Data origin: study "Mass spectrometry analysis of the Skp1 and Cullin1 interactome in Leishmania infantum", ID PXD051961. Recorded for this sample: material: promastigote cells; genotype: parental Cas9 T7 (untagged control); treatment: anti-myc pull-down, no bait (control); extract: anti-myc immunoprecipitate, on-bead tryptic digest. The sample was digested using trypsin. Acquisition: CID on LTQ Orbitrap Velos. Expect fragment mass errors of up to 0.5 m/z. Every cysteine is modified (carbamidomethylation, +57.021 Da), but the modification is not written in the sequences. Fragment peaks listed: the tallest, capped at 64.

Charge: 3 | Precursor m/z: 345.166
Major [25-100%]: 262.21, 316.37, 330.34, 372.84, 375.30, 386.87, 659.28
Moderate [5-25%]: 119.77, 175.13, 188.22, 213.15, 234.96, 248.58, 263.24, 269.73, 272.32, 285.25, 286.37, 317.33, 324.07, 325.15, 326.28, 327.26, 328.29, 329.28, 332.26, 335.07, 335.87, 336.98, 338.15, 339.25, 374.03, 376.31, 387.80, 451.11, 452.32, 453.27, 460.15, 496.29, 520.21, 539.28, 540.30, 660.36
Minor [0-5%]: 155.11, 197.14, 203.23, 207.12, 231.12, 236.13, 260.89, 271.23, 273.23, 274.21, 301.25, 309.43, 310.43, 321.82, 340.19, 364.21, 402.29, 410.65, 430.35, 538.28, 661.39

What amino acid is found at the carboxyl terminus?
R, arginine.

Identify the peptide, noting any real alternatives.
1. DHGWYISR, probability 0.99

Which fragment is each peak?
175.13 is y1; 188.22 is y3++; 262.21 is y2; 269.73 is y4++; 330.34 is b5++; 339.25 is parent-H2O+++; 375.30 is y3; 376.31 is y3 M+1; 386.87 is b6++; 460.15 is y7++; 496.29 is b4; 538.28 is y4; 659.28 is b5; 660.36 is b5 M+1

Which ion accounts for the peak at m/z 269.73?
The m/z 269.73 peak is y4++, meaning the last 4 residues (YISR), charge 2+.

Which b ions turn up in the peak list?
b4, b5 and b6.

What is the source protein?
pyruvate dehydrogenase (acetyl-transferring) (LINF_180019200, A0A6L0XCM8), residues 106 to 113.

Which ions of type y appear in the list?
y1, y2, y3, y4 and y7.